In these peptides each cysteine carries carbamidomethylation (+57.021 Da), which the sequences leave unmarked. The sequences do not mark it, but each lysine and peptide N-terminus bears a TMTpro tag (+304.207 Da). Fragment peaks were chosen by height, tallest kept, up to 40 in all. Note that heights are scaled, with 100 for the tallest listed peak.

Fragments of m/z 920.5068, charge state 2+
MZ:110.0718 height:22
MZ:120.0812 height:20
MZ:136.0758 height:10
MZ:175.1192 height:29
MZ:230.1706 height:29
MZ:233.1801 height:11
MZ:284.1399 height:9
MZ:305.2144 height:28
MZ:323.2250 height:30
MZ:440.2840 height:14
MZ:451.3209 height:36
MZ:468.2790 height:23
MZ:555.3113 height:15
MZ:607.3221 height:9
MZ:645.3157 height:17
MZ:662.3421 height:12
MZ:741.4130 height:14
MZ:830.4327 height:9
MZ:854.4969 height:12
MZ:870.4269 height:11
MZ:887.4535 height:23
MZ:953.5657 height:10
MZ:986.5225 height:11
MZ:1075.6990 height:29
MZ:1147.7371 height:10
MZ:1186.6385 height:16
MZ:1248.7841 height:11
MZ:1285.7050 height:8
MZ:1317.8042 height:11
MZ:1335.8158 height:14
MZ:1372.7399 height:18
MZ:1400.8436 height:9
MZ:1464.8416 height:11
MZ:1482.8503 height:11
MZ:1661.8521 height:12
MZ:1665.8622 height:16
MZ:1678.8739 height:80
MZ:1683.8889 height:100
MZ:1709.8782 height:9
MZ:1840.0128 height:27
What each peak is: 120.0812 -> Imm-F, 136.0758 -> Imm-Y, 175.1192 -> y1, 305.2144 -> cleaved tag, 440.2840 -> a1, 468.2790 -> b1, 555.3113 -> b2, 645.3157 -> y5-NH3, 662.3421 -> y5, 741.4130 -> b4, 830.4327 -> y7, 854.4969 -> b5, 870.4269 -> y8-NH3, 887.4535 -> y8, 953.5657 -> b6, 986.5225 -> y9, 1186.6385 -> y11, 1285.7050 -> y12, 1372.7399 -> y13, 1840.0128 -> parent
Sequences that fit:
* YSVSLVGPAPWGFR	0.99
Formula: C82[13C]7H131N19[15N]2O21
Cleavages seen: 9 of 13
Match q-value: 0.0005
From protein: PDZ and LIM domain protein 5 (PDLIM5, Q96HC4)
Order taken from the database: P8-A9, P10-F13

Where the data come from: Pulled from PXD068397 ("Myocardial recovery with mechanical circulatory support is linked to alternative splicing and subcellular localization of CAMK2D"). The sample material stems from Homo sapiens. Heart tissue reduced/alkylated (TCEP, chloroacetamide), SP3 Lys-C/trypsin digestion, TiO2 then Fe-NTA phosphopeptide enrichment, TMTpro labelling, high-pH reversed-phase fractionation into 12 fractions, nanoLC C18 on Q Exactive HF-X, DDA top15 HCD. The protease used was trypsin. The mass spectrometer was Q Exactive HF-X. Fragments with a clear isotope pattern were recalculated as singly charged ions.